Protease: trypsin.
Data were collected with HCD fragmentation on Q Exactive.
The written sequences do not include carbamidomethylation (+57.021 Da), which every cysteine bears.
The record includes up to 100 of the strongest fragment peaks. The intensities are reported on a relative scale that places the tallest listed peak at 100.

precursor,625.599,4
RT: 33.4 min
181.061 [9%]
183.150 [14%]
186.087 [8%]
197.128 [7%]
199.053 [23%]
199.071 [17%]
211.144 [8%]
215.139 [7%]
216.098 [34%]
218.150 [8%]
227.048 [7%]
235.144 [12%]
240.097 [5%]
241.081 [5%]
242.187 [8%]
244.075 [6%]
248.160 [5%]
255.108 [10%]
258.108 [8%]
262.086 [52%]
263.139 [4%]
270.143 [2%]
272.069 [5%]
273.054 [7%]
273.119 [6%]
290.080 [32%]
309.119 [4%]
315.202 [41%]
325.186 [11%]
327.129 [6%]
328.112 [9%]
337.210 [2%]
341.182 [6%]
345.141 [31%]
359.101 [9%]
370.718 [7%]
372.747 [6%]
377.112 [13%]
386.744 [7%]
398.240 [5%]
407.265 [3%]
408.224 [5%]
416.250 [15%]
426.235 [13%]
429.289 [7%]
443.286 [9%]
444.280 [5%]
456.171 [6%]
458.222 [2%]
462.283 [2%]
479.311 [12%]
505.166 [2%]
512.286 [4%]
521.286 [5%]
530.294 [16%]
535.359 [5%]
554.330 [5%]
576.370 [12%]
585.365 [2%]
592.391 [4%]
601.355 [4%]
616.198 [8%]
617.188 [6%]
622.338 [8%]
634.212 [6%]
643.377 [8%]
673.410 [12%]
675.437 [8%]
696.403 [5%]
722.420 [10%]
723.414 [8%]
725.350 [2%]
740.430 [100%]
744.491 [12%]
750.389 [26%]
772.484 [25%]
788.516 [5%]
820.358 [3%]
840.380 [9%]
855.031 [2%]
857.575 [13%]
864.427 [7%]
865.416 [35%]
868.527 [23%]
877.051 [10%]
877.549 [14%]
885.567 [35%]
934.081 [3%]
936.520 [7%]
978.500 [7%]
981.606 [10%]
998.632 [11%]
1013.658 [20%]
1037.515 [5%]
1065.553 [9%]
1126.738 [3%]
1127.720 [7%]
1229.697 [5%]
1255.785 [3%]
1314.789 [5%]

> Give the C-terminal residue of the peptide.
K (lysine).

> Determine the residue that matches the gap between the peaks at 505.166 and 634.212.
A gap of 129.046 fits glutamate (E), residue mass 129.043.

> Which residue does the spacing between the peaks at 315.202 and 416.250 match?
Measured gap 101.048 versus residue mass 101.048: a match to threonine (T).

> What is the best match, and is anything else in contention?
CESQELPPRKPPVIKPINTPAK
Estimated confidence: 0.99
Competing matches: none in contention

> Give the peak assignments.
- 218.15: y2
- 262.09: a2
- 270.14: internal-TPA
- 272.07: b2-18
- 290.08: b2
- 315.20: y3
- 325.19: internal-PIN
- 327.13: internal-ESQ-18
- 345.14: internal-ESQ
- 359.10: b3-18
- 370.72: y7^2
- 377.11: b3
- 398.24: y4-18
- 407.27: internal-PPVI
- 416.25: y4
- 426.24: internal-PINT
- 458.22: internal-SQEL
- 479.31: internal-PPRK
- 505.17: b4
- 512.29: y5-18
- 530.29: y5
- 535.36: internal-PPVIK
- 616.20: b5-18
- 617.19: b5-17
- 634.21: b5
- 643.38: y6
- 673.41: internal-PPRKPP
- 722.42: y7-18
- 740.43: y7
- 868.53: y8
- 877.05: y16^2
- 877.55: y16^2 iso1
- 981.61: y9

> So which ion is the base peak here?
The peak at m/z 740.430 belongs to y7, i.e. the last 7 residues (PINTPAK), charge 1+.

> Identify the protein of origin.
Flagellum targeting protein kharon1 (LMXM_36_5850, E9AU20), residues 292 to 313.

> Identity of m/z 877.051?
It is y16^2 at m/z 877.051: the last 16 residues (PPRKPPVIKPINTPAK), charge 2+.